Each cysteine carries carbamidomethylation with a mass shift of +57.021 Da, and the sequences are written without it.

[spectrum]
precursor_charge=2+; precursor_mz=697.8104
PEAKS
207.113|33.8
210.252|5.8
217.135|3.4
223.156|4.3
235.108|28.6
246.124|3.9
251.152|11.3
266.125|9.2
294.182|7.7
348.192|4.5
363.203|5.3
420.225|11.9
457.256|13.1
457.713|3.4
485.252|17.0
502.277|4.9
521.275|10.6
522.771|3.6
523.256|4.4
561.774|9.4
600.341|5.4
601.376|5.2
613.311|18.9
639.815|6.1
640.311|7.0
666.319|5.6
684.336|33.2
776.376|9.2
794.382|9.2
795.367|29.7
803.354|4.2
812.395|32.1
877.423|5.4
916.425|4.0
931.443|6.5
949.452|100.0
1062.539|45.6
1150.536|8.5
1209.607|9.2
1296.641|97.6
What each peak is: 294.182 y2; 235.108 b2; 348.192 b3; 485.252 b4; 613.311 b5; 776.376 b6; 877.423 b7; 363.203 y3-H3PO4; 420.225 y4-H3PO4; 521.275 y5-H3PO4; 684.336 y6-H3PO4; 812.395 y7-H3PO4; 949.452 y8-H3PO4; 1062.539 y9-H3PO4; 1209.607 y10-H3PO4; 916.425 b8-H2O; 1150.536 b10-H3PO4; 207.113 a2; 457.256 a4; 223.156 LH-CO internal; 251.152 LH internal; 266.125 HQ internal
Candidates, best first: {"SFLHQYTGS[Phospho]FK": 0.98}
Elemental formula: C62H88N15O20P
Matched intensity: 66%
Bonds covered: 7 of 10
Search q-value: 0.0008
Protein: Cyclin-dependent kinase 17 (CDK17, Q00537)
Protein positions: 56-66
Species: Homo sapiens
Measured neutral mass: 1393.606 Da
Specificity: one end was not made by the enzyme

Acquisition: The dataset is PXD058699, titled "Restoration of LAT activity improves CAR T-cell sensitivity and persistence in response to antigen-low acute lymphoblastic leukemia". The sample derives from Homo sapiens. Digestion enzyme: trypsin. Instrument of acquisition: Q Exactive HF-X. The peak lists were processed by MaxQuant, which moves fragments of known charge to their 1+ m/z.